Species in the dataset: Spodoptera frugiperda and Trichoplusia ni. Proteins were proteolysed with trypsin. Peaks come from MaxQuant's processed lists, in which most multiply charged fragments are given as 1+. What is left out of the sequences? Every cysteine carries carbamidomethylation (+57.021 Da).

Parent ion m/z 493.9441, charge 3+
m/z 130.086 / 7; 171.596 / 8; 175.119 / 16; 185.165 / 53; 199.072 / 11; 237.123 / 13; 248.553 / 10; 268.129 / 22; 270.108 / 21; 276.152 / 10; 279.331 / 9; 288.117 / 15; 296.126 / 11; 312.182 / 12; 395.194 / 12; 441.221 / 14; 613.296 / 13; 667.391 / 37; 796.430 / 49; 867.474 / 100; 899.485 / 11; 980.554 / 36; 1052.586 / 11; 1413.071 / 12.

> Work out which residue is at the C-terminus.
Residue: arginine (R).

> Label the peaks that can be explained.
175.119 y1 | 185.165 a2 | 270.108 int(DTA-H2O) | 288.117 int(DTA) | 312.182 y2 | 441.221 y3 | 667.391 y5 | 796.430 y6 | 867.474 y7 | 980.554 y8

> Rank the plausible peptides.
VLDTALAELIEHR
Estimated confidence: confident, 99%

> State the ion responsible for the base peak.
Peak at m/z 867.474, assigned y7: the last 7 residues (AELIEHR), charge 1+.